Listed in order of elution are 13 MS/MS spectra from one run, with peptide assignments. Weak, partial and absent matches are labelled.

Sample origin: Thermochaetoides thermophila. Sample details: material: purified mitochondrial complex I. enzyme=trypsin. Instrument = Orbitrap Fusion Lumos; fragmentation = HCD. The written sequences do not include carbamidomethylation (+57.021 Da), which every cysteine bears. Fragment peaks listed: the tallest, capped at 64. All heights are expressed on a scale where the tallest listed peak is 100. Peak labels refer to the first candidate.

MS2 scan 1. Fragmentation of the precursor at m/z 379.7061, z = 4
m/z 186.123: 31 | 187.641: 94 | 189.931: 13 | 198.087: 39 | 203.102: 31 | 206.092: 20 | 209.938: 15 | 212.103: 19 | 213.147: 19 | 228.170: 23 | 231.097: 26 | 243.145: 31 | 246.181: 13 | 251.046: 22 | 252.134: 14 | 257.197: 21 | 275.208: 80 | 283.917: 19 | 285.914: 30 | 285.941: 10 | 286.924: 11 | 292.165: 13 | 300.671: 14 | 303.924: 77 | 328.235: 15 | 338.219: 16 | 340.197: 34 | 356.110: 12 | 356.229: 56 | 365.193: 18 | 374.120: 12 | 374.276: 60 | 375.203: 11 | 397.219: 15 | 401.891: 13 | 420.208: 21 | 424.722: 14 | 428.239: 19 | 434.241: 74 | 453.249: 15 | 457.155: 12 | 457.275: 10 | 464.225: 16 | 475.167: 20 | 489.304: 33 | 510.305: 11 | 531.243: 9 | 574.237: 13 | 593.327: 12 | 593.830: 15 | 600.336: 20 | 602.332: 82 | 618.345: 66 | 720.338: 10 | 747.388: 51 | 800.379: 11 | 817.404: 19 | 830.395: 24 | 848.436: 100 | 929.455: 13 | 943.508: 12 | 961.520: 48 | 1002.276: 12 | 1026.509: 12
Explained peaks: {"186.123": "int GK", "187.641": "y3++", "198.087": "b3-H2O", "203.102": "int TE-CO", "212.103": "int GPG", "228.170": "int VK", "231.097": "int TE", "243.145": "int GGK", "257.197": "y2-H2O", "275.208": "y2", "300.671": "y5-H2O++", "340.197": "int PGGK", "356.110": "int EED-H2O", "356.229": "int GGKI", "365.193": "y6-H2O++", "374.120": "int EED", "374.276": "y3", "375.203": "precursor-H2O++++", "401.891": "y11+++", "424.722": "y7++", "434.241": "y12+++", "453.249": "y13+++", "475.167": "int TEED", "489.304": "y4", "593.327": "y11-H2O++", "593.830": "y11-H2O++ 13C", "600.336": "y5-H2O", "602.332": "y11++", "618.345": "y5", "747.388": "y6", "848.436": "y7", "943.508": "y8-H2O", "961.520": "y8"}
Proposed peptides:
1. GTGPGGKITEEDVKK (99%)

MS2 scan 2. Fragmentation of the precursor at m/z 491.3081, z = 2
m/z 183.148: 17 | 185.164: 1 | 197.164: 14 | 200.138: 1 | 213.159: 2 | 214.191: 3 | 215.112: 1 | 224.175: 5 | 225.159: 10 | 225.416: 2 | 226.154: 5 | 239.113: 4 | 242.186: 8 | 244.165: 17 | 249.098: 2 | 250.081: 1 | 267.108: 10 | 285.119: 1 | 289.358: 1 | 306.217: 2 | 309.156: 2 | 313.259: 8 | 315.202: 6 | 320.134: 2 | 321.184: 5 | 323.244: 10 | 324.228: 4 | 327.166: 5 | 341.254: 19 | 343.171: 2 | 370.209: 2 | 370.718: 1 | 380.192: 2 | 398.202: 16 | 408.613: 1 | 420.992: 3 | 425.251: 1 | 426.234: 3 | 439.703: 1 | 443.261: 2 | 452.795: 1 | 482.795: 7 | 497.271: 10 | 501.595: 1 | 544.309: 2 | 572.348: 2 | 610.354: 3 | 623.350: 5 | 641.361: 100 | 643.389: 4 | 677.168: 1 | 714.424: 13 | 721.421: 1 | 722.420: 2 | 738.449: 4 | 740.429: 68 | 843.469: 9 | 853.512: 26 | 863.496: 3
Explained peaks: {"185.164": "int IV-CO", "213.159": "int IV", "214.191": "a2", "224.175": "b2-H2O", "225.159": "b2-NH3", "226.154": "y2-H2O", "242.186": "b2", "244.165": "y2", "309.156": "int PTQ-H2O", "313.259": "a3", "315.202": "y3", "321.184": "y6++", "323.244": "b3-H2O", "324.228": "b3-NH3", "327.166": "int PTQ", "341.254": "b3", "370.718": "y7++", "398.202": "int PTQA", "425.251": "y4-H2O", "426.234": "y4-NH3", "443.261": "y4", "482.795": "precursor-NH3++", "544.309": "y5", "623.350": "y6-H2O", "641.361": "y6", "721.421": "b7-NH3", "722.420": "y7-H2O", "738.449": "b7", "740.429": "y7", "853.512": "y8"}
Proposed peptides:
1. KIVPTQAPK (99%)
Probably co-isolated: HEAAVLNAR/2 at m/z 490.77, with b2 267.108, y5 572.348, y6 643.389, y7 714.424, y8 843.469

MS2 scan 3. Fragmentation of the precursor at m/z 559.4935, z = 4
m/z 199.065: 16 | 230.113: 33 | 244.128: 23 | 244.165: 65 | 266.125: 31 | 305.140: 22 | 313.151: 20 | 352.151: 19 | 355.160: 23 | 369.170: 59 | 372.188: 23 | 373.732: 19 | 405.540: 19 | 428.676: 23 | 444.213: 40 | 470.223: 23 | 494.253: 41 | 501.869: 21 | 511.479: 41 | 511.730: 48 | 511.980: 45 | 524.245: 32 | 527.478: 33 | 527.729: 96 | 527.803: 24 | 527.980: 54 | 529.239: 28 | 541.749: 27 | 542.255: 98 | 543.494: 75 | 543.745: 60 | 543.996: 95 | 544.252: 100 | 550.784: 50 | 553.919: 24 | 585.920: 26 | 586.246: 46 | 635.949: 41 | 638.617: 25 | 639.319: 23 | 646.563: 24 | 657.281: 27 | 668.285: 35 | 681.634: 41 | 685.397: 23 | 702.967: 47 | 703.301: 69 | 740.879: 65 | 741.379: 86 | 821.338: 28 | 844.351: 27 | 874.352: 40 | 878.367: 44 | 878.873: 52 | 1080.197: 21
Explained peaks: {"266.125": "b3", "369.170": "b7++", "527.478": "y16++++", "543.494": "precursor-CH4SO++++", "543.745": "precursor-CH4SO++++ 13C", "543.996": "precursor-CH4SO++++ 13C2", "544.252": "precursor-CH4SO++++ 13C3", "585.920": "b15+++", "657.281": "y15+++", "668.285": "y10++", "702.967": "y16+++", "703.301": "y16+++ 13C", "821.338": "b14++", "878.367": "b15++", "878.873": "b15++ 13C"}
Proposed peptides:
1. GAHAREDYPERDDENWM(ox)K (90%)

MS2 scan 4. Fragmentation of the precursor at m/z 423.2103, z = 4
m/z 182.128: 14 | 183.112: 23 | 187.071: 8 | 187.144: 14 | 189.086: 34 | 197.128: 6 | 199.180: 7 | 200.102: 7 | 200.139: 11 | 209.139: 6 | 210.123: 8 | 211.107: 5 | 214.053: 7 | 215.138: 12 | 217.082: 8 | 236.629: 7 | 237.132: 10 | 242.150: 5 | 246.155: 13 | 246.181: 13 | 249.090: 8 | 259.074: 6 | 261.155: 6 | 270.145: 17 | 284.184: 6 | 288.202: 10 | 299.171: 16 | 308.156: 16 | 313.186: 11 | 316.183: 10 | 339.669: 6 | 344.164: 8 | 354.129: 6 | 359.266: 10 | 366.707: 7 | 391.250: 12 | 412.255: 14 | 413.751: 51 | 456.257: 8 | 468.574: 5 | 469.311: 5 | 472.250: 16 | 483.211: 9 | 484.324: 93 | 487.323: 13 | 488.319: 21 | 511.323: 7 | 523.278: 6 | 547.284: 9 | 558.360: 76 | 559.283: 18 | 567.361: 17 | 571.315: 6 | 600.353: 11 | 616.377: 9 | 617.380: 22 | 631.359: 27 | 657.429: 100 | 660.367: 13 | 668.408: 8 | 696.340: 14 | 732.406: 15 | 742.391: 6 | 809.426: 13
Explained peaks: {"187.071": "b2", "236.629": "y4++", "246.155": "y2", "339.669": "y6-H2O++", "472.250": "y4", "523.278": "y9++", "559.283": "y5", "696.340": "y6", "809.426": "y7"}
Proposed peptides:
1. DATDEIHVIHSPEAR (90%)
Probably co-isolated: STVAQLVK/2 at m/z 423.26, with b2 189.086, y2 246.181, y3 359.266, y4 487.323, y5 558.360, y6 657.429

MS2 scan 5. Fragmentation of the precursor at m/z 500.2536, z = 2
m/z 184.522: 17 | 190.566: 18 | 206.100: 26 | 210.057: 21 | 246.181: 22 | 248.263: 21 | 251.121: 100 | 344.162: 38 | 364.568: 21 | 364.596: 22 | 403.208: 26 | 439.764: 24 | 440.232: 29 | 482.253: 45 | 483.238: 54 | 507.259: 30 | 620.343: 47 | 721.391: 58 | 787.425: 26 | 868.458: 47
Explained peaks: {"251.121": "a2", "507.259": "y5", "620.343": "y6", "721.391": "y7", "868.458": "y8"}
Proposed peptides:
1. MFTIMGTAK (99%)

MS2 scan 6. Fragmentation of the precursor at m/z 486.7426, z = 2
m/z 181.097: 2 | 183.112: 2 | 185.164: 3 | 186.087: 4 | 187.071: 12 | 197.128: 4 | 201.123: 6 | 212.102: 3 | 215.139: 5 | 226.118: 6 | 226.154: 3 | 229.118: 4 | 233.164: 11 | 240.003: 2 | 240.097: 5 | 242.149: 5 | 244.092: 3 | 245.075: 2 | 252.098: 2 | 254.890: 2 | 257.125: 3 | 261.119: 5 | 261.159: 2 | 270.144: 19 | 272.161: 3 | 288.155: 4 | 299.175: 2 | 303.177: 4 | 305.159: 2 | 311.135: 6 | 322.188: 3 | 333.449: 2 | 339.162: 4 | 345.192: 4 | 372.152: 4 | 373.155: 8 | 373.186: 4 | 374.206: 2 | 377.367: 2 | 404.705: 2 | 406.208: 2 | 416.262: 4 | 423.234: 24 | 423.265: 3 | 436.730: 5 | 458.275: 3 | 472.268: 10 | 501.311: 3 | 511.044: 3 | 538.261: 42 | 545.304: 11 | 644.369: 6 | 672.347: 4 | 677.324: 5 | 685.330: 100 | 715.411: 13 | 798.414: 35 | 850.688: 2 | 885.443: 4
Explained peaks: {"183.112": "int SL-H2O", "201.123": "int SL", "233.164": "int LF-CO", "261.119": "y4-NH3++", "261.159": "int LF", "270.144": "b3-H2O", "288.155": "b3", "305.159": "y2-NH3", "322.188": "y2", "406.208": "y3-NH3", "423.234": "y3", "538.261": "y4", "685.330": "y5", "798.414": "y6", "885.443": "y7"}
Proposed peptides:
1. SSLFDTFR (99%)

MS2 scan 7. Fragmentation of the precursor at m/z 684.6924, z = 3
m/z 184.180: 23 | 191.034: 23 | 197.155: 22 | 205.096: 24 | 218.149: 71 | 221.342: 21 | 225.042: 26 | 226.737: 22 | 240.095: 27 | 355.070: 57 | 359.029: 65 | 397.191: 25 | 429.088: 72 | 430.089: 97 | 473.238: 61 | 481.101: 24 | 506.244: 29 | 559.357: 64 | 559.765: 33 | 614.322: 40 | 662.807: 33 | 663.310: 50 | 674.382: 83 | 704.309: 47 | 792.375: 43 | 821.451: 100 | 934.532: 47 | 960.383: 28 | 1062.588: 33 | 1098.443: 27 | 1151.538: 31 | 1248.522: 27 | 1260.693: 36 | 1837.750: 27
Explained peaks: {"240.095": "b2-NH3", "559.357": "y5", "559.765": "b11++", "674.382": "y6", "704.309": "b6-NH3", "792.375": "b7", "821.451": "y7", "934.532": "y8", "1062.588": "y10", "1260.693": "y12"}
Proposed peptides:
1. QQHQQAAPTGALFDSLLAR (90%)

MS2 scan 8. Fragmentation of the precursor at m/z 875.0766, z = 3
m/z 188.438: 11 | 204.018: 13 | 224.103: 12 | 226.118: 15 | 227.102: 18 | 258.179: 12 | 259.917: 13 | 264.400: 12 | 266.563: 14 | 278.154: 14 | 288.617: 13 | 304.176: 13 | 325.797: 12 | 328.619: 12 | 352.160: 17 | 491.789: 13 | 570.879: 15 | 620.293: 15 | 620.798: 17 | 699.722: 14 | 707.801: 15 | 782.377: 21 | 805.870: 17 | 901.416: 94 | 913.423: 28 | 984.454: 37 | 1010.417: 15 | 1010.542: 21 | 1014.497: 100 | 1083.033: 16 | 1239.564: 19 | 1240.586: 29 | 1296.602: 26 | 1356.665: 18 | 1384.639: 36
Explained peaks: {"226.118": "int PQ", "227.102": "int PE", "278.154": "y2", "304.176": "b2", "620.293": "y11++", "620.798": "b10++", "782.377": "y6", "901.416": "b7", "913.423": "y7", "984.454": "y8", "1014.497": "b8", "1239.564": "y11", "1240.586": "b10", "1296.602": "y12", "1384.639": "b12"}
Proposed peptides:
1. FRPQQEDLPESGPSAAMFDEIMK (90%)

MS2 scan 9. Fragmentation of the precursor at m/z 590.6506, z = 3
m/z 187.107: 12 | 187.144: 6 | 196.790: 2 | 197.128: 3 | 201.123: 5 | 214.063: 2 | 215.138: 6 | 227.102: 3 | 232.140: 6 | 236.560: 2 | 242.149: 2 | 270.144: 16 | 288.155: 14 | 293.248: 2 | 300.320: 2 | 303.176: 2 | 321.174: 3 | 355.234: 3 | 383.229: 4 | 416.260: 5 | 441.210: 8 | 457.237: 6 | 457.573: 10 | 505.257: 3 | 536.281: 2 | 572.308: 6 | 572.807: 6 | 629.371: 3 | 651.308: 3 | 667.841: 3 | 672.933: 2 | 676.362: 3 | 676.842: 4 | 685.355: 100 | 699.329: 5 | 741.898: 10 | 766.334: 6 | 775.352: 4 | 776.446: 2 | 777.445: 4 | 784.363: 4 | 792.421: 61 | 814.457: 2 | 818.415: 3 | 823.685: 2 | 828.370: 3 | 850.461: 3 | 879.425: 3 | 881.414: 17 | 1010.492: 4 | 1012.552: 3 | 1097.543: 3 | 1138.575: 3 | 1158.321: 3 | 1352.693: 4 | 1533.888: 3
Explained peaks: {"187.107": "b2", "187.144": "int TI-CO", "197.128": "int TI-H2O", "201.123": "int VT", "215.138": "int TI", "227.102": "int PE", "232.140": "y2", "270.144": "b3-H2O", "288.155": "b3", "383.229": "b4-H2O", "572.308": "y9++", "572.807": "y9++ 13C", "676.842": "y11-NH3++", "685.355": "y11++", "741.898": "y12++", "775.352": "y6", "792.421": "y13++"}
Proposed peptides:
1. SVTIPEVLRPWMEGR (90%)
Probably co-isolated: DLQTTIGVLENTYSSK/3 at m/z 590.30, with y3 321.174, y6 699.329, y7 828.370, y10 1097.543

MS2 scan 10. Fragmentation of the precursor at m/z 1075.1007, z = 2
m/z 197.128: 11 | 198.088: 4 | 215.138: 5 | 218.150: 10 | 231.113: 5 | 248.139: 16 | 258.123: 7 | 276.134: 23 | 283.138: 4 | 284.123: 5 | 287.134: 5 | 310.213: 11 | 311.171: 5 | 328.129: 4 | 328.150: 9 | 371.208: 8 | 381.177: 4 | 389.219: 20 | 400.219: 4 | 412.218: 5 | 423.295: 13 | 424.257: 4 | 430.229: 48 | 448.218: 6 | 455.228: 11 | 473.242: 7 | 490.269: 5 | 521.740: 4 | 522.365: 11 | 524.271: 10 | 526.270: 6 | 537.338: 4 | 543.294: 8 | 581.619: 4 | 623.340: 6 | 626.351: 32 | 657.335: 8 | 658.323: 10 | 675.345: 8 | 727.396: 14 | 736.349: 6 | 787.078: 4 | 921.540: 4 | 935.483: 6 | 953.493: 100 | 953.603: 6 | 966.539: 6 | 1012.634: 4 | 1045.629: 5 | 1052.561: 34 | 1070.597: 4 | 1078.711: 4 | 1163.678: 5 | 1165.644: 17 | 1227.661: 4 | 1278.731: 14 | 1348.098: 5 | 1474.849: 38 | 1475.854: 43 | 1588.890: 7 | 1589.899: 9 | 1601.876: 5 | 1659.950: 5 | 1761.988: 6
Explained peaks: {"197.128": "int PV", "215.138": "int IT", "218.150": "y2", "248.139": "a2", "258.123": "b2-H2O", "276.134": "b2", "283.138": "int ANP", "284.123": "int PDA", "287.134": "int TAN", "310.213": "int PVL", "311.171": "int NPV", "328.150": "int PET", "371.208": "b3-H2O", "389.219": "b3", "400.219": "int ITAN", "412.218": "y4-H2O", "423.295": "int PVLI", "424.257": "int NPVL", "430.229": "y4", "473.242": "b4-NH3", "490.269": "b4", "522.365": "int PVLIV", "524.271": "int PETPV", "543.294": "b5-H2O", "626.351": "y6", "657.335": "b6-H2O", "658.323": "b6-NH3", "675.345": "b6", "727.396": "y7", "935.483": "y9-H2O", "953.493": "y9", "966.539": "b9-H2O", "1052.561": "y10", "1165.644": "y11", "1278.731": "y12", "1474.849": "y14", "1475.854": "y14 13C", "1588.890": "y15", "1589.899": "y15 13C"}
Proposed peptides:
1. QFITANPVLIVPETPVPDAK (99%)

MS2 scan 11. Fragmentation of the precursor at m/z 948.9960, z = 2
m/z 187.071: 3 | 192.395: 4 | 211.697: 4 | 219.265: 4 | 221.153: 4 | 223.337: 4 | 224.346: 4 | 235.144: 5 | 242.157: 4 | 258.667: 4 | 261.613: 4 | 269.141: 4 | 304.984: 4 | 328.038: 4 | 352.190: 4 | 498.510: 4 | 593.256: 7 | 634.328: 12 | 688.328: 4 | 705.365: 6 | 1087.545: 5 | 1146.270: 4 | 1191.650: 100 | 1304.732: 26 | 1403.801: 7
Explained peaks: {"187.071": "int GE", "593.256": "b6", "634.328": "y6", "688.328": "b7-H2O", "705.365": "y7", "1191.650": "y11", "1304.732": "y12", "1403.801": "y13"}
Proposed peptides:
1. GSGEYVLPYLLAPGAYAR (90%)

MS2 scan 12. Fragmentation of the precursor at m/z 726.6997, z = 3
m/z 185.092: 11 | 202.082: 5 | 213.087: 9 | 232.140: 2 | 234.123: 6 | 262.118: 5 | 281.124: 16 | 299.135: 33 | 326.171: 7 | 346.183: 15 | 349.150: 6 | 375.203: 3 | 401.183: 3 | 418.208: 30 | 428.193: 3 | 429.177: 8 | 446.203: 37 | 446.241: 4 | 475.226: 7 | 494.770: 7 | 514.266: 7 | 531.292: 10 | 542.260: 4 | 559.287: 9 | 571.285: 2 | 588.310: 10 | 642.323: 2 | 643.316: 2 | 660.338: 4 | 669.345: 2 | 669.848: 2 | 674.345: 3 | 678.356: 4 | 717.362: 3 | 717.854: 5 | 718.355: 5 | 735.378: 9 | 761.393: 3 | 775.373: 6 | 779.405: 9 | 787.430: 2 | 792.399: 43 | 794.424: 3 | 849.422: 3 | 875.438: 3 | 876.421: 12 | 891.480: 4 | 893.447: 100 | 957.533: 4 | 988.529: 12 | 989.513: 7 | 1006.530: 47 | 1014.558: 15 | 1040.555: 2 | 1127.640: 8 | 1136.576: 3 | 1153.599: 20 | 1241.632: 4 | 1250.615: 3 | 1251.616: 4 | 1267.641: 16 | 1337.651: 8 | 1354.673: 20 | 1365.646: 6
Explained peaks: {"446.241": "y8++", "494.770": "y9++", "794.424": "y7", "891.480": "y8", "988.529": "y9"}
Proposed peptides:
1. EGLWDMLITMPPPHTVNAR (60%)
2. something unlisted (40%)
Probably co-isolated: LPSNFITGFLEGR/2 at m/z 725.89, with y2 232.140, b5 559.287, y6 678.356, y7 779.405, y10 1153.599

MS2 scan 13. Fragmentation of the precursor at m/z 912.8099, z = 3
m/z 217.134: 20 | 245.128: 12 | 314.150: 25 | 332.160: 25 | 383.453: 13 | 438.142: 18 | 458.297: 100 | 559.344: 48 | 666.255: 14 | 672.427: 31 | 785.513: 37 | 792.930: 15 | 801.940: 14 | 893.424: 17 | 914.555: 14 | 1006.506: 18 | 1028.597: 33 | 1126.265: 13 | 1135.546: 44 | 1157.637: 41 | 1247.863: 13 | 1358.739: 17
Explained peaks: {"217.134": "int PF-CO", "245.128": "int PF", "314.150": "int PFS-H2O", "332.160": "int PFS", "438.142": "int NCY", "458.297": "y4", "559.344": "y5", "672.427": "y6", "785.513": "y7", "792.930": "y14-NH3++", "893.424": "b7", "914.555": "y8", "1006.506": "b8", "1028.597": "y9", "1135.546": "b9", "1157.637": "y10"}
Proposed peptides:
1. VKNCYLDIEPFSIENELLTPTLK (90%)